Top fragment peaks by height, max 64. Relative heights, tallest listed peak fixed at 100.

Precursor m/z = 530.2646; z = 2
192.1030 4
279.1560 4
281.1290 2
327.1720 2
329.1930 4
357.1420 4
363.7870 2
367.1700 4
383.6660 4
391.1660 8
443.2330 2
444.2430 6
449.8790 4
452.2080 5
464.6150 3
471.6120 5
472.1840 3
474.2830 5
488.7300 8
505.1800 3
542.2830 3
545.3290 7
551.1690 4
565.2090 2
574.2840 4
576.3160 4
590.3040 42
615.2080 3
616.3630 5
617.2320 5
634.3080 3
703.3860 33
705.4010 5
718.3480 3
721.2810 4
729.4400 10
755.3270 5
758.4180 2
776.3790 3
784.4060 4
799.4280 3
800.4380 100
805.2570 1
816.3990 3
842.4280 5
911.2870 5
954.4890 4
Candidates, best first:
- DGSPIFNPGR [very strong, 99%]
Elemental formula: C46H70N14O15
Error: +0.1 ppm
Bonds covered: 6 of 9
From protein: Putative keratin-associated protein (A0A8K1W198)
Protein positions: 244-253
Observed mass: 1058.515 Da
Order not shown by the fragments: D1-G2, P8-R10
Peak labels: 329.1930 is y3 | 357.1420 is b4 | 443.2330 is y4 | 444.2430 is y8^2+ | 452.2080 is b5-H2O | 590.3040 is y5 | 703.3860 is y6 | 800.4380 is y7

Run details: The digesting enzyme was trypsin. The instrument was timsTOF Pro.